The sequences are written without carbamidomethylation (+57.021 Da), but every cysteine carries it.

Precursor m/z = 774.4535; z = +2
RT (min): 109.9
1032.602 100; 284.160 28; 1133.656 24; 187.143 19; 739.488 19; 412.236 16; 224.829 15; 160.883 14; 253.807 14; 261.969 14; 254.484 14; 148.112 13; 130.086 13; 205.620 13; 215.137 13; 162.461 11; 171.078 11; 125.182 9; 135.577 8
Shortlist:
1. ITSLTPYNLLTALK - 0.60
2. something else - 0.40
Peak labels:
1032.602 100 <y9>; 284.160 28 <b3-H2O>; 1133.656 24 <y10>; 187.143 19 <a2>; 739.488 19 <?>; 412.236 16 <?>; 224.829 15 <?>; 160.883 14 <?>; 253.807 14 <?>; 261.969 14 <?>; 254.484 14 <?>; 148.112 13 <?>; 130.086 13 <y1-NH3>; 205.620 13 <?>; 215.137 13 <b2>; 162.461 11 <?>; 171.078 11 <?>; 125.182 9 <?>; 135.577 8 <?>

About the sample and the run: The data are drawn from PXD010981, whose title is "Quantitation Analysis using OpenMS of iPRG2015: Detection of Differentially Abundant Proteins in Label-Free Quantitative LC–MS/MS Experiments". The origin of the sample is Saccharomyces cerevisiae. Sample conditions: strain: S288c (ATCC 204508); material: tryptic digest of whole cells with spiked-in protein digests; spike-in mixture: sample 1. Protein digestion was performed with trypsin. Instrument: Q Exactive; fragmentation: HCD.